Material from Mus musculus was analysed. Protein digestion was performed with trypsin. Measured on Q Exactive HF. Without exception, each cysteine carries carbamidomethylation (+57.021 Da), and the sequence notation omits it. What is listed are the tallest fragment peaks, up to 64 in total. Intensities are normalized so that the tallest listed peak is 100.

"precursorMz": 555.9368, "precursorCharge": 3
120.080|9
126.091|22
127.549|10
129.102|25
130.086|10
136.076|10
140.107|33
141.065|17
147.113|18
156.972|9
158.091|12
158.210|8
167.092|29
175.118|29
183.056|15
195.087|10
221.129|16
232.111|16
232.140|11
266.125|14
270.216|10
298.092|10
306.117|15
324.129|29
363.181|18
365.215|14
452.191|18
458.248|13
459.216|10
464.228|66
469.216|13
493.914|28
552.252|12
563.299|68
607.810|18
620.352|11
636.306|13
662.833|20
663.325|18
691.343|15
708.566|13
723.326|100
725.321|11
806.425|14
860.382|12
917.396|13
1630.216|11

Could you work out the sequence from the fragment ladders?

In neutral form, the 3+ precursor at m/z 555.9368 has a mass of 1664.789 Da.

We read the y series from the C-terminus, starting from water plus a proton (19.018):
y1 175.118: +156.100 = R
y2 232.140: +57.022 = G
y3 363.181: +131.041 = M
y4 464.228: +101.047 = T
y5 563.299: +99.071 = V
y6 723.326: +160.027 = C(+57.02)
y7 860.382: +137.056 = H
y8 917.396: +57.014 = G
Subtract the last y ion from the whole peptide (MH+): 748.40 = a gap that this step does not resolve

b series from the N-terminal end, starting value H+ (1.007):
b 324.129: +323.122 = a gap that could be H + W
b 452.191: +128.062 = Q
b 636.306: +184.115 = a gap that could be A + L/I
b 806.425: +170.119 = a gap that could be A + V, or G + L/I

The complement of y 917.396 lies 113.10 from b 636.306: L/I

These steps get as far as {323.122}Q{184.115}LGHCVTMGR, leaving the gaps open. Mass does not tell L from I, so L stands for either.

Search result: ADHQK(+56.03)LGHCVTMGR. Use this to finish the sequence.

ADH accounts for the 323.122 gap (calc. 323.123).
K(+56.03) accounts for the 184.115 gap (calc. 184.121).
Peptide mass: 1664.788 Da (calculated).

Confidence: good, 90%
Peak assignments: 175.118 = y1 | 232.140 = y2 | 363.181 = y3 | 464.228 = y4 | 563.299 = y5 | 723.326 = y6 | 860.382 = y7 | 917.396 = y8 | 459.216 = y8^2 | 607.810 = y10^2 | 493.914 = y12^3 | 324.129 = b3 | 452.191 = b4 | 636.306 = b5 | 806.425 = b7 | 552.252 = b9^2 | 158.091 = y1-NH3 | 662.833 = y11-H2O^2 | 663.325 = y11-NH3^2 | 306.117 = b3-H2O | 167.092 = internal GH-CO | 195.087 = internal GH | 266.125 = internal HQ